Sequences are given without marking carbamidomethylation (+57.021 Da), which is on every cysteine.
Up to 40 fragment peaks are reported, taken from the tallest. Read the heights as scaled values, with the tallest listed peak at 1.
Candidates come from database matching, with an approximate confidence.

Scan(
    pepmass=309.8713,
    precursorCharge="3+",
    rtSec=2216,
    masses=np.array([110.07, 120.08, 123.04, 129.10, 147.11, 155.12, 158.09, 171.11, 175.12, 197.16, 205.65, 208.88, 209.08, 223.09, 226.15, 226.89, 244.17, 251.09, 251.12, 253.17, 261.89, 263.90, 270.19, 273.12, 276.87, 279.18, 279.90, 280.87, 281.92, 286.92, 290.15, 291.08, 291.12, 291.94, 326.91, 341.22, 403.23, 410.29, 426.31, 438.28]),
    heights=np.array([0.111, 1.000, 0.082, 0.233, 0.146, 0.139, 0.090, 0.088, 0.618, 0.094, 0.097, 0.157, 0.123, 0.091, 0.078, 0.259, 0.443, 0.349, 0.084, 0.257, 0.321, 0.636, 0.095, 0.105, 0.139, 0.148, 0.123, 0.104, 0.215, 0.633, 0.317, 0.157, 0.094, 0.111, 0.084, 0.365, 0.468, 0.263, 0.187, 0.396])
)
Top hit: KIIAVIDR
Confidence in the match: 0.99
Modified residues: none
Elemental formula: C42H78N12O11
Matched intensity: 19%
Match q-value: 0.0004
Order not fixed by the main ion series: K1-A4
Peak labels:
158.09: y1-NH3
175.12: y1
273.12: y2-NH3
290.15: y2
403.23: y3
426.31: b4

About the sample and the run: The protein sample was treated with trypsin for digestion. The instrument was Q Exactive HF, and the fragmentation method was HCD.